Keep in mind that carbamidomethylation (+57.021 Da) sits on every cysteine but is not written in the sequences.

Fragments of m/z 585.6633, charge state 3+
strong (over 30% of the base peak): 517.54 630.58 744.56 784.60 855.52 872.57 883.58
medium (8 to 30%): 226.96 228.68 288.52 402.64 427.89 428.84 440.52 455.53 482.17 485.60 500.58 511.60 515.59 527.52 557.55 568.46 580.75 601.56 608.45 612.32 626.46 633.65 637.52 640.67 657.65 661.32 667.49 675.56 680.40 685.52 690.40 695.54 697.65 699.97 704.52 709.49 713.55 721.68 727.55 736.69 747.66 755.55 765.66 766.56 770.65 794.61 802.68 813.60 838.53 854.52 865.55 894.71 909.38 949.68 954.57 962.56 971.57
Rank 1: VVKALDSAVQNLDNIR
Chance of being right: 99%
Elemental formula: C75H131N23O25
Calculated mass: 1753.9686 Da
Share of listed intensity explained: 45%
Source protein: Hemoglobin subunit alpha-D-like (LOC140702511, A0ABM5EZL1)
Location: 63-78
Observed mass: 1753.968 Da
Peak identities: y6 744.56, y7 872.57, b8 784.60, y7-NH3 855.52, y4 517.54, y5 630.58, b9 883.58, b7 713.55, b7-H2O 695.54, y8 971.57, b6 626.46, y2 288.52, b5 511.60

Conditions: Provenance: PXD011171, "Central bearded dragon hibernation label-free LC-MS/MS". The sample was prepared from Pogona vitticeps. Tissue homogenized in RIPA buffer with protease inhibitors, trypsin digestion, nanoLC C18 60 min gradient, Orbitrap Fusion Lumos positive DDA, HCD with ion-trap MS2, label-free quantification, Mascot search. Digestion enzyme: trypsin. MS instrument: Orbitrap Fusion Lumos. Fragment m/z values are accurate only to about 0.5.